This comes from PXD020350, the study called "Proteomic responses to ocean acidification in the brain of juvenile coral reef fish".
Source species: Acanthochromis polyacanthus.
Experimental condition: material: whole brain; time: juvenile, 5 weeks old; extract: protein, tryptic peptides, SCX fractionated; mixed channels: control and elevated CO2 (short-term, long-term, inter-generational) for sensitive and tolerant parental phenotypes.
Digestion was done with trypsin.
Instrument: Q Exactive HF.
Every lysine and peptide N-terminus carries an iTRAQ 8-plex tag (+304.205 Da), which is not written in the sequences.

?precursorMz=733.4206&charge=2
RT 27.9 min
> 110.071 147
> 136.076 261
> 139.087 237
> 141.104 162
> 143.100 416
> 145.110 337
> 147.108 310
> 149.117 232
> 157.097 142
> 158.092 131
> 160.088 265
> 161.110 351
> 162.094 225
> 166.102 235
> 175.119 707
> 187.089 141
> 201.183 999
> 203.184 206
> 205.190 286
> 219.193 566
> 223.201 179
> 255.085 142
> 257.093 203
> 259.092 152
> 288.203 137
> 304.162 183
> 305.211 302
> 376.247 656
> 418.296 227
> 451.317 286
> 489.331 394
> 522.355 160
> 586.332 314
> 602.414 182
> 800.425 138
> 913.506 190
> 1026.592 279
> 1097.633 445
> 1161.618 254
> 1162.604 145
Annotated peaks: 175.119 y1 | 376.247 b1 | 489.331 b2 | 602.414 b3 | 158.092 y1-NH3 | 586.332 y5-CH4SO | 800.425 y7-CH4SO | 913.506 y8-CH4SO | 1026.592 y9-CH4SO | 305.211 cleaved tag
Candidates, best first:
* ALIVDQLSM(ox)R | fairly high
Mods: oxidation on M9
Explained intensity: 29%
Backbone bonds with an ion: 4 of 9
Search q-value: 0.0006
Neutral mass: 1464.827 Da